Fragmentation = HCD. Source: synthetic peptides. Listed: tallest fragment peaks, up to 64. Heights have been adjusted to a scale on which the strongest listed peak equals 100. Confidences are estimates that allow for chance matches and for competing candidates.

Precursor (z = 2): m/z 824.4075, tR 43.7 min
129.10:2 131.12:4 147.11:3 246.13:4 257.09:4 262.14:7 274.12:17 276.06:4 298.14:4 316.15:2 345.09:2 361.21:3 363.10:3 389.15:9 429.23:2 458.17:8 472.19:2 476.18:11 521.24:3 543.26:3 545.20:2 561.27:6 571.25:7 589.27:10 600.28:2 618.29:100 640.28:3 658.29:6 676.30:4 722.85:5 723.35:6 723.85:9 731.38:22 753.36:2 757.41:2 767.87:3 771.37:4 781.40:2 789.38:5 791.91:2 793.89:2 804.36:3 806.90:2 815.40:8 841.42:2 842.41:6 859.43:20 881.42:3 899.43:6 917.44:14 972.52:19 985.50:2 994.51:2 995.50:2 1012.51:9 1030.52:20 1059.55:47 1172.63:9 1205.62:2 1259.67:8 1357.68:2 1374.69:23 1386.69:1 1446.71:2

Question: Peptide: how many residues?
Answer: 14 amino acid residues.

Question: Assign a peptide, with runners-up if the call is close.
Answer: LC[Carbamidomethyl]DSLSLQIPC[Carbamidomethyl]VDK (confident, 99%)

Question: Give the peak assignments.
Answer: 147.11: y1 | 262.14: y2 | 361.21: y3 | 521.24: y4 | 618.29: y5 | 731.38: y6 | 859.43: y7 | 972.52: y8 | 1059.55: y9 | 1172.63: y10 | 1259.67: y11 | 1374.69: y12 | 767.87: y13++ | 274.12: b2 | 389.15: b3 | 476.18: b4 | 589.27: b5 | 676.30: b6 | 789.38: b7 | 917.44: b8 | 1030.52: b9 | 1386.69: b12 | 129.10: y1-H2O | 600.28: y5-H2O | 841.42: y7-H2O | 842.41: y7-NH3 | 458.17: b4-H2O | 571.25: b5-H2O | 658.29: b6-H2O | 771.37: b7-H2O | 899.43: b8-H2O | 1012.51: b9-H2O | 246.13: a2 | 561.27: a5 | 815.40: precursor-H2O++ | 276.06: internal C[Carbamidomethyl]D | 298.14: internal DSL-H2O | 316.15: internal DSL | 345.09: internal C[Carbamidomethyl]DS-H2O | 363.10: internal C[Carbamidomethyl]DS | 472.19: internal PC[Carbamidomethyl]VD

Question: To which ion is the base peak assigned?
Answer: It is y5 at m/z 618.29: the last 5 residues (PCVDK), charge 1+.